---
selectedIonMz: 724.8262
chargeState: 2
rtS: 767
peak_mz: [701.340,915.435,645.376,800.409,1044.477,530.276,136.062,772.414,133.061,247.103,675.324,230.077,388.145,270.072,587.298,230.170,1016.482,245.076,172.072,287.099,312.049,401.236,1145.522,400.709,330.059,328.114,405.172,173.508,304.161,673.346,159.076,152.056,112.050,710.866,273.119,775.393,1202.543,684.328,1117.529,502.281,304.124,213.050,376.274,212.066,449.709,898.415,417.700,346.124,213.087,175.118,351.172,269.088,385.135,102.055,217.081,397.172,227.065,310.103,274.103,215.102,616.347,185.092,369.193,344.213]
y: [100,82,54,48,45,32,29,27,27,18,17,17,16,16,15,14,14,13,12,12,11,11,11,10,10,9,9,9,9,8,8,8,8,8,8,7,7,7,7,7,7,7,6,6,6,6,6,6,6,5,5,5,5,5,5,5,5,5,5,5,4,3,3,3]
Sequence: [+229.1629]-GGGEGNVDETGNN 0.99
Modifications: a TMT 6/10/11-plex tag on the N-terminus
Formula: C53[13C]4H90N17[15N]O26
Backbone bonds with an ion: 11 of 12
From protein: Transcriptional regulator ATRX (ATRX, P46100)
Position in protein: 1964-1976
Order not fixed by the main ion series: G1-G2
Fragment ions: 102.055 E immonium; 133.061 y1; 159.076 int(TG); 172.072 int(GN); 215.102 int(VD); 217.081 int(DE-CO); 227.065 int(DE-H2O); 230.077 y2-NH3; 230.170 tag ion; 245.076 int(DE); 247.103 y2; 273.119 int(TGN); 287.099 y3-NH3; 304.124 y3; 328.114 int(DET-H2O); 344.213 b2; 346.124 int(DET); 388.145 y4-NH3; 401.236 b3; 405.172 y4; 502.281 a4; 530.276 b4; 587.298 b5; 673.346 a6; 701.340 b6; 772.414 a7; 800.409 b7; 898.415 b8-NH3; 915.435 b8; 1016.482 a9; 1044.477 b9; 1117.529 a10; 1145.522 b10; 1202.543 b11

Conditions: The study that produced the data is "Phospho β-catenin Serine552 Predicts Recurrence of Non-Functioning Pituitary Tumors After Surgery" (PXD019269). Species of origin: Homo sapiens. The sample: material: pituitary tumour tissue; clinical group: non-functioning pituitary tumour; extract: TiO2 phosphopeptide enrichment; tmt channels: non-invasive/non-recurrent (126), invasive (127, 129), recurrent (130); fraction: bRPLC fraction 10. Protease: trypsin. For these measurements the instrument was LTQ Orbitrap and fragmentation was done by HCD.